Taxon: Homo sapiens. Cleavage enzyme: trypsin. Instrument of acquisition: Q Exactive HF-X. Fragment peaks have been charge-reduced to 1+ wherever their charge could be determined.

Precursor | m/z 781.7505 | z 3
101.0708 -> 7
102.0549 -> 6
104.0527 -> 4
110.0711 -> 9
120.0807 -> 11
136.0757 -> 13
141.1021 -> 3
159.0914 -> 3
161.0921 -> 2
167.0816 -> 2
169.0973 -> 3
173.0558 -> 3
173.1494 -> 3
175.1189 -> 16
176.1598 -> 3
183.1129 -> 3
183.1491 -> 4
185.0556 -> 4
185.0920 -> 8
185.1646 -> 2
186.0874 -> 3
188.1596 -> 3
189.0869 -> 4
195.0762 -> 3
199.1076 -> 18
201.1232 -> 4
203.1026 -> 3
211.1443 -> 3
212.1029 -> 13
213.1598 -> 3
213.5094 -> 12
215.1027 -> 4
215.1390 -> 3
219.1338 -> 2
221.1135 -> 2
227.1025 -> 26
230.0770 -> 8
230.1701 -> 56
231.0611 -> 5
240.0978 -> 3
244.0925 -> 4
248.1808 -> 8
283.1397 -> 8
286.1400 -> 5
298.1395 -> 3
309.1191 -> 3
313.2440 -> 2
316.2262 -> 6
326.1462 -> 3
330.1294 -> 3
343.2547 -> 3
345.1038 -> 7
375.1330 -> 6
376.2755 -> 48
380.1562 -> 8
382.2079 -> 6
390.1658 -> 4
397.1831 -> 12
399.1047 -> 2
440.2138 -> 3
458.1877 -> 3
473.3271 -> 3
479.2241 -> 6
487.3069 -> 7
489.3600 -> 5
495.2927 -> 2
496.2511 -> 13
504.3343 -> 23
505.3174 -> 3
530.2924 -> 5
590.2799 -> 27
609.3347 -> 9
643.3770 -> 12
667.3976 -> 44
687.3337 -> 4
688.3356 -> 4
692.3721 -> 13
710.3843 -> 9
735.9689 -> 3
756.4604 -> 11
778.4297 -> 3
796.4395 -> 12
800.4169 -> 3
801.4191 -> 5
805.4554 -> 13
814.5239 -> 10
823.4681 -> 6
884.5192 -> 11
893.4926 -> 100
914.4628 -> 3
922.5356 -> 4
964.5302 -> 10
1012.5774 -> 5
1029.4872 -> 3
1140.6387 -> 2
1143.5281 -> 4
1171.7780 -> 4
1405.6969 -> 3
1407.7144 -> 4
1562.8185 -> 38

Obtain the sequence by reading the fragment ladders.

Converting the precursor at m/z 781.7505 (3+) to neutral mass gives 2342.230 Da.

y series, C-terminal residue first, counted from water plus a proton (19.018):
y1 376.2755: +357.2577 = K(+229.16)
y2 504.3343: +128.0588 = Q
y3 667.3976: +163.0633 = Y
y4 796.4395: +129.0419 = E
y5 893.4926: +97.0531 = P
y6 964.5302: +71.0376 = A
From the last y ion to the intact peptide (MH+): 1378.71 = an unresolved gap

The b ions, taken from the N-terminus, build up from a proton (1.007):
b2 212.1029: +211.0956 = a gap that may be N + P (this step gives no order)
b3 326.1462: +114.0433 = N
b4 397.1831: +71.0369 = A
b5 496.2511: +99.0680 = V
b6 609.3347: +113.0836 = L/I
b7 710.3843: +101.0496 = T
b8 823.4681: +113.0838 = L/I
b9 922.5356: +99.0675 = V

b 922.5356 plus y 964.5302 differs from the neutral mass plus two protons by 457.18 = an unresolved gap

These steps get as far as <211.0956>NAVLTLV<457.18>APEYQK[+229.1629], leaving the gaps open. L stands for leucine or isoleucine, which have the same mass.

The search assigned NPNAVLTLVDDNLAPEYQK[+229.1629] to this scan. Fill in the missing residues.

211.0956 Da is NP, whose residues add up to 211.096.
457.18 Da is DDNL, whose residues add up to 457.181.
Peptide mass: 2342.232 Da (calculated).

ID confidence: confident
Explained peaks: 101.0708 Imm-Q, 102.0549 Imm-E, 136.0757 Imm-Y, 141.1021 internal-AP-CO, 169.0973 internal-AP, 185.1646 internal-VL-CO, 186.0874 internal-NA, 195.0762 b2-NH3, 199.1076 internal-PE-CO, 212.1029 b2, 213.1598 internal-VL, 215.1027 internal-VD, 215.1390 internal-LT, 227.1025 internal-PE, 230.0770 internal-DN, 230.1701 cleaved tag, 231.0611 internal-DD, 283.1397 internal-PNA, 298.1395 internal-APE, 309.1191 b3-NH3, 326.1462 b3, 330.1294 internal-VDD, 345.1038 internal-DDN, 376.2755 y1, 380.1562 b4-NH3, 382.2079 internal-PNAV, 390.1658 internal-PEY, 397.1831 b4, 458.1877 internal-DDNL, 479.2241 b5-NH3, 487.3069 y2-NH3, 495.2927 internal-PNAVL, 496.2511 b5, 504.3343 y2, 609.3347 b6, 667.3976 y3, 692.3721 b7-H2O, 710.3843 b7, 778.4297 y4-H2O, 796.4395 y4, 805.4554 b8-H2O, 823.4681 b8, 893.4926 y5, 922.5356 b9, 964.5302 y6